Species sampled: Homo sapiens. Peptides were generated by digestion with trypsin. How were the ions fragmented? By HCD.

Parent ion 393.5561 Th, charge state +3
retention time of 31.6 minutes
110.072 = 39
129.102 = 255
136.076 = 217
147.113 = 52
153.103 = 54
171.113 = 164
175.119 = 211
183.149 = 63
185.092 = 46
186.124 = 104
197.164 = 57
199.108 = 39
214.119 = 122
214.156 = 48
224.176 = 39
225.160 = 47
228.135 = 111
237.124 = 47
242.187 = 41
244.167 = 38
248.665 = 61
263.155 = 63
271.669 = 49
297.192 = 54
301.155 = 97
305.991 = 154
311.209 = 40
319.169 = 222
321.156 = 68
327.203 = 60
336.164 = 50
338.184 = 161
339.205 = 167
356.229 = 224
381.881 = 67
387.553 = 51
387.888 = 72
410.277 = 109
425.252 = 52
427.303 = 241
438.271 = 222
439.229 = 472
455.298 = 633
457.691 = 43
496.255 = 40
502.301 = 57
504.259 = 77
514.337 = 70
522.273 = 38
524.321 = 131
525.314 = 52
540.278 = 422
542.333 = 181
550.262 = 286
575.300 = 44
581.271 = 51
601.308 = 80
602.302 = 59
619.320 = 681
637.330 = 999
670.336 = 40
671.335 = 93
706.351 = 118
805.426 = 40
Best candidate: KINVSPTTYR
Probability correct: 0.99
Close rivals: nothing close
Mods: none
Error: +0.8 ppm
Intensity explained: 74%
Protein match: Guanylate cyclase soluble subunit alpha-1 (GUCY1A1, Q02108)
Measured neutral mass: 1177.646 Da
Order taken from the database: K1-I2
Assignments: 175.119 is y1+ +R, 338.184 is y2+ +Y, 439.229 is y3+ +T, 540.278 is y4+ +T, 637.330 is y5+ +P, 319.169 is y5++, 242.187 is b2+ +KI, 356.229 is b3+ +N, 455.298 is b4+ +V, 542.333 is b5+ +S, 271.669 is b5++, 321.156 is y2-NH3+, 522.273 is y4-H2O+, 619.320 is y5-H2O+, 706.351 is y6-H2O+, 805.426 is y7-H2O+, 224.176 is b2-H2O+, 225.160 is b2-NH3+, 339.205 is b3-NH3+, 438.271 is b4-NH3+, 524.321 is b5-H2O+, 263.155 is b5-NH3++, 427.303 is a4+, 514.337 is a5+, 387.553 is p-H2O+++, 171.113 is int. PT-CO, 185.092 is int. SP, 186.124 is int. NV-CO, 199.108 is int. PT, 214.119 is int. NV, 228.135 is int. IN, 327.203 is int. INV, 136.076 is imm Y, 387.888 is p-H2O+++ iso1